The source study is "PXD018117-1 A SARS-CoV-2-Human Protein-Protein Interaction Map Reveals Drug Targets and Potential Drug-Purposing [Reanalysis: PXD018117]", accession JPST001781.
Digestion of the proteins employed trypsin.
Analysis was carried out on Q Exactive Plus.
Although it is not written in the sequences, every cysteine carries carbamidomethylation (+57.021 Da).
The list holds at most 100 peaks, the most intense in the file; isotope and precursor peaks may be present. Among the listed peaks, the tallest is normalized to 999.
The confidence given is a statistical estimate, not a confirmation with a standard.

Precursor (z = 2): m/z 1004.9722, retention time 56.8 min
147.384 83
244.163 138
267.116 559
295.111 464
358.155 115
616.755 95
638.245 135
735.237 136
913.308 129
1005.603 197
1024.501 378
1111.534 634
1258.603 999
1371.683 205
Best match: MYVDEIFSGLDYANFPK
Confidence in the match: very likely
Share of listed intensity explained: 85%
Bonds covered: 6 of 16
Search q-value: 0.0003
Neutral mass: 2007.930 Da
Residues the ladder does not order: M1-Y2, V3-E5, G9-F15, P16-K17
Interpreted peaks: 244.163 = y2; 267.116 = a2; 295.111 = b2; 358.155 = internal DEI; 638.245 = b5; 1024.501 = y9; 1111.534 = y10; 1258.603 = y11; 1371.683 = y12